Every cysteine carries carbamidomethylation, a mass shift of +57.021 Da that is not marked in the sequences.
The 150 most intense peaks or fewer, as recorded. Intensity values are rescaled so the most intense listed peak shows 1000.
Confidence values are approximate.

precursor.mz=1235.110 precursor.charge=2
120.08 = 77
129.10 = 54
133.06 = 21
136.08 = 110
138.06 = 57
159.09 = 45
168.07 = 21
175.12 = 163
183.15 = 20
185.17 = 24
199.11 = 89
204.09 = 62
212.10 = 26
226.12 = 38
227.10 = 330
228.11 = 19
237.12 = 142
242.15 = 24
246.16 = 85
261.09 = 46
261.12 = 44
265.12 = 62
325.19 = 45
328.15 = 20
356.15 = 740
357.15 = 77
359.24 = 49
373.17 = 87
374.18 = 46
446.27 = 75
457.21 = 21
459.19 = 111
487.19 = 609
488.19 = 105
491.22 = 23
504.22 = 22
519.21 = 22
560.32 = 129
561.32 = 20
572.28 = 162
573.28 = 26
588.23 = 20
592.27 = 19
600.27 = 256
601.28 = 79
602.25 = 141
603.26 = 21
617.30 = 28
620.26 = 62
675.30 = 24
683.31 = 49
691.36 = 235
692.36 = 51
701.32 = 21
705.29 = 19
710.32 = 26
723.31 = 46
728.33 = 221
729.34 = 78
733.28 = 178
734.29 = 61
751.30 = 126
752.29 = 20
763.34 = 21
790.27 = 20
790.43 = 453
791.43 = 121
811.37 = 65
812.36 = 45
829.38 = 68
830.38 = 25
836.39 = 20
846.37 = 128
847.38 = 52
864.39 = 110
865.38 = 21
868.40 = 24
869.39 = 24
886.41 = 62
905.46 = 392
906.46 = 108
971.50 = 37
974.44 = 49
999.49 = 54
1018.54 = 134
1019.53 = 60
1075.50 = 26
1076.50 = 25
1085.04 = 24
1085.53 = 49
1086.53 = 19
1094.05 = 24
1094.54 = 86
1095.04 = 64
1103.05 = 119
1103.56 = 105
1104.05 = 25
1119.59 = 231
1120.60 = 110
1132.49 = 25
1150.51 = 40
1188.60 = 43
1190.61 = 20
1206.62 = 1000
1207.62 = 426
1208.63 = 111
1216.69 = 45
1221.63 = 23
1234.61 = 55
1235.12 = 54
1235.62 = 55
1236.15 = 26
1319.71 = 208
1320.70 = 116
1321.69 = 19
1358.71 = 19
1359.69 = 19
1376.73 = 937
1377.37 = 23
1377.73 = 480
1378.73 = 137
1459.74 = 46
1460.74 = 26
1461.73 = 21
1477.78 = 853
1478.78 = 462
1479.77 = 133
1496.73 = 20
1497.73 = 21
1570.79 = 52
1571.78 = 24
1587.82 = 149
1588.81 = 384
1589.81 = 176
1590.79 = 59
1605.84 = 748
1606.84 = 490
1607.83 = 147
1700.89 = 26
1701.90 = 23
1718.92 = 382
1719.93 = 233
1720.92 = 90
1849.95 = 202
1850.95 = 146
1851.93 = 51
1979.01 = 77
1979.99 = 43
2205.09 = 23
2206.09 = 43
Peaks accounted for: 1206.62 (y11+), 1376.73 (y13+), 1477.78 (y14+), 1605.84 (y15+), 356.15 (internal PEE), 487.19 (internal PEEM), 1606.84 (y15+ M+1), 1377.73 (y13+ M+1), 1478.78 (y14+ M+1), 790.43 (y7+), 1207.62 (y11+ M+1), 905.46 (y8+), 1588.81 (y15-NH3+), 1718.92 (y16+), 227.10 (internal PE), 600.27 (internal PEEMI), 691.36 (y6+), 1719.93 (y16+ M+1), 1119.59 (y10+), 728.33 (internal PEEMIQ), 1319.71 (y12+), 1849.95 (y17+), 733.28 (b6-H2O+), 1589.81 (y15-NH3+ M+1), 175.12 (y1+), 1587.82 (y15-H2O+), 1607.83 (y15+ M+2), 1850.95 (y17+ M+1), 237.12 (a2+), 602.25 (b5-H2O+), 1378.73 (y13+ M+2), 1018.54 (y9+), 1479.77 (y14+ M+2), 560.32 (y5+), 846.37 (b7-H2O+), 751.30 (b6+), 791.43 (y7+ M+1), 1103.05 (y20++), 1320.70 (y12+ M+1), 1208.63 (y11+ M+2), 864.39 (b7+), 136.08 (imm. Y), 1120.60 (y10+ M+1), 906.46 (y8+ M+1), 1103.56 (y20++ M+1), 488.19 (internal PEEM M+1), 1720.92 (y16+ M+2), 199.11 (internal PE-CO), 1094.54 (y20-NH3++), 246.16 (y2+), 601.28 (internal PEEMI M+1), 729.34 (internal PEEMIQ M+1), 357.15 (internal PEE M+1), 1979.01 (y18+), 446.27 (y4+), 1095.04 (y20-NH3++ M+1), 265.12 (b2+), 620.26 (b5+), 734.29 (b6-H2O+ M+1), 1019.53 (y9+ M+1), 847.38 (b7-H2O+ M+1), 692.36 (y6+ M+1), 974.44 (b8-H2O+), 359.24 (y3+), 261.09 (internal EM), 723.31 (a6+), 374.18 (internal EMI), 261.12 (internal YP), 1188.60 (y11-H2O+), 2206.09 (y20+ M+1), 1150.51 (b10+), 1700.89 (y16-H2O+), 1104.05 (y20++ M+2), 242.15 (internal IQ), 1094.05 (y20-H2O++), 1701.90 (y16-H2O+ M+1), 491.22 (b4+), 2205.09 (y20+), 519.21 (internal YPEE), 603.26 (b5-H2O+ M+1), 865.38 (b7+ M+1), 836.39 (a7+), 561.32 (y5+ M+1), 1359.69 (y13-NH3+), 1358.71 (y13-H2O+), 592.27 (a5+), 228.11 (internal PE M+1)
Candidate sequences:
- TYPEEMIQTGISTIDVMNSIAR [very high, 99%]
Mods: none; Calculated monoisotopic mass: 2468.1927 Da; Matched intensity: 86%; Bond coverage: 19 of 21; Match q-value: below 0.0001; Observed mass: 2468.205 Da; Order not fixed by the main ion series: T1-Y2, P3-E4

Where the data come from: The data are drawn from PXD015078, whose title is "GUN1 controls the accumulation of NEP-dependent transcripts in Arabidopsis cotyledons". Sampled organism(s): Arabidopsis thaliana. Proteins were cut into peptides with trypsin. Tandem mass spectra were obtained on Q Exactive.